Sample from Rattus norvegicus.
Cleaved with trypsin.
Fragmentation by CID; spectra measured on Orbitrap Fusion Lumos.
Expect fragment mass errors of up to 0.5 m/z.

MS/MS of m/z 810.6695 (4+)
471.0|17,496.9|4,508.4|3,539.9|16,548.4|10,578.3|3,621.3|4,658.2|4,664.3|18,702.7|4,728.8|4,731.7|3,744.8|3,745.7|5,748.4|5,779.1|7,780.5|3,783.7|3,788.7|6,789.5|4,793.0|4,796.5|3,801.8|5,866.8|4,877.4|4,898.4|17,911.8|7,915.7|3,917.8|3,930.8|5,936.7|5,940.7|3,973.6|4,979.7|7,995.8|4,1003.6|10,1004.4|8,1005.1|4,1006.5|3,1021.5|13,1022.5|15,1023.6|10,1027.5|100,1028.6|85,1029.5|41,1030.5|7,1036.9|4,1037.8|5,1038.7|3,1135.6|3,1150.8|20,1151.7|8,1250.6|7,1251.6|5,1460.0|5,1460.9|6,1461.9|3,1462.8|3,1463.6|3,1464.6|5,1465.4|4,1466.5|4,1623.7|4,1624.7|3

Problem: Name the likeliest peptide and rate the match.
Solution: (tmtpro)-QDAEEEEDEEDEK(tmtpro)DK(tmtpro)GK(tmtpro)
Match probability: 99%

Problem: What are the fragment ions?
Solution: 471.0 y3^2, 508.4 y2, 548.4 b2, 664.3 y9^3, 748.4 b4, 877.4 b5, 898.4 y15^3, 940.7 y3, 995.8 y9^2, 1006.5 b6, 1037.8 y4-H2O, 1135.6 b7, 1150.8 b14^2, 1250.6 b8, 1251.6 b8 isotope, 1623.7 b11, 1624.7 b11 isotope

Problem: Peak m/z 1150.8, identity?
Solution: You are looking at b14^2 at m/z 1150.8, which corresponds to the first 14 residues (QDAEEEEDEEDEKD), charge 2+.